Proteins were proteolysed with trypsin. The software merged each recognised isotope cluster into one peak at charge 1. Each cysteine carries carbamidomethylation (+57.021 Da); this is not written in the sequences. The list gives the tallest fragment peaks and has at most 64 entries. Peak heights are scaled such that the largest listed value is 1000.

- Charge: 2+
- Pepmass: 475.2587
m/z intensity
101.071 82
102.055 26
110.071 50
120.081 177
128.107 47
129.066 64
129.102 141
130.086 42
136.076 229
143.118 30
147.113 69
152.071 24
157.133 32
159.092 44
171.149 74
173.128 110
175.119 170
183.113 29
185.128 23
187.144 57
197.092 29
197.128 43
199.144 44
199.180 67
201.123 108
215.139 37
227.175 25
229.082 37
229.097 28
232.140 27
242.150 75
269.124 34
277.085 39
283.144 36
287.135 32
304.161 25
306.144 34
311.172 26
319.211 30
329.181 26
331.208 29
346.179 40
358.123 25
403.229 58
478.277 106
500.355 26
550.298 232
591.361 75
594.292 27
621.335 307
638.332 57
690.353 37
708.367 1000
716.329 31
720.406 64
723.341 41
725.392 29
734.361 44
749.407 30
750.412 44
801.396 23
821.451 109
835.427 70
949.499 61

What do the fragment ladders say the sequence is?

Precursor (2+) at m/z 475.2587: neutral mass 948.503 Da.

The y series goes from the C-terminus, and its starting value is water plus a proton (19.018):
y1 175.119: +156.101 = R
y2 304.161: +129.042 = E
y3 403.229: +99.068 = V
y4 550.298: +147.069 = F
y5 621.335: +71.037 = A
y6 708.367: +87.032 = S
y7 821.451: +113.084 = L/I
The last y ion falls 128.06 short of MH+, which corresponds to possibly Q, or A + G (order not shown)

From a start of one proton (1.007), the b ions read from the N-terminal end:
b? 129.066: +128.059 = possibly Q, or A + G (order not shown)
b? 242.150: +113.084 = L/I
b? 329.181: +87.031 = S

Together the steps give {128.059}LSAFVER, with each open stretch written as its mass. Each L may be isoleucine.

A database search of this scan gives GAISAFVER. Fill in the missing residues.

Gap 128.059 -> GA (128.059)
Calculated mass 948.503 Da; observed 948.503 Da.

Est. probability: 0.99
Explained peaks: a2 101.07, immonium E 102.06, immonium F 120.08, b2 129.07, internal AI-CO 157.13, internal IS-CO 173.13, y1 175.12, internal IS-H2O 183.11, internal AI 185.13, internal IS 201.12, b3 242.15, y2-NH3 287.14, y2 304.16, internal SAF 306.14, y5++ 311.17, b4 329.18, y3 403.23, y4 550.30, y5 621.34, y6-H2O 690.35, y6 708.37, y7 821.45